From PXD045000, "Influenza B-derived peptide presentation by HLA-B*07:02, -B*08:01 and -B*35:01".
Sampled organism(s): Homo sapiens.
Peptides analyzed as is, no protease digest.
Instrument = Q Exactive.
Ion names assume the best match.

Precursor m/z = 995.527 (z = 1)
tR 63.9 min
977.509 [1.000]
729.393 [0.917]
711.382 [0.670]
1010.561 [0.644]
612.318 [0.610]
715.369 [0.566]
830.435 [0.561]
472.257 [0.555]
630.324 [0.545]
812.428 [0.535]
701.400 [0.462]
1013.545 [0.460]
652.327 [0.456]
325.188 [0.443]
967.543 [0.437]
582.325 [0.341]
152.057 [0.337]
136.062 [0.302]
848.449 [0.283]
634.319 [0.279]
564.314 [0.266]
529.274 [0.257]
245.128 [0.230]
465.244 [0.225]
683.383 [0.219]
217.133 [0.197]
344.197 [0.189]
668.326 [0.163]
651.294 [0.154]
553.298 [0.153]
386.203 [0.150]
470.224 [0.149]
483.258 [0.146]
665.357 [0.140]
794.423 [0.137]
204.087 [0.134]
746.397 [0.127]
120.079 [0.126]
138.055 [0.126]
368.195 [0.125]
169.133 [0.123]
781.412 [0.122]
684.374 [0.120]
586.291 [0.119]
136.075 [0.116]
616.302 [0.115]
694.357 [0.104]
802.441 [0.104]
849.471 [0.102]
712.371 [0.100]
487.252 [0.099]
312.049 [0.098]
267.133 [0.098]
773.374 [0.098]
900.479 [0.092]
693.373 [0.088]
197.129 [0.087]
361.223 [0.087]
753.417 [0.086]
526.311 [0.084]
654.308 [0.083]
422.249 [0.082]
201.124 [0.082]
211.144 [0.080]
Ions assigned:
- 120.079: Imm-F
- 169.133: internal-PV-CO
- 197.129: internal-PV
- 201.124: internal-TV
- 217.133: a2
- 245.128: b2
- 267.133: y2
- 325.188: internal-PVQ
- 344.197: b3
- 386.203: internal-VQGT
- 472.257: b4
- 483.258: internal-PVQGT
- 529.274: b5
- 582.325: internal-PVQGTV
- 612.318: b6-H2O
- 630.324: b6
- 634.319: y6-H2O
- 652.327: y6
- 701.400: a7
- 711.382: b7-H2O
- 712.371: b7-NH3
- 729.393: b7
- 802.441: a8
- 812.428: b8-H2O
- 830.435: b8
- 848.449: y8
- 977.509: p-H2O
Best hit: FPVQGTVTF
Estimated confidence: confident, 99%
Modifications: none
Calculated mass: 994.5124 Da
Explained intensity: 59%
Bonds covered: 8 of 8
Species: Homo sapiens
Order taken from the database: none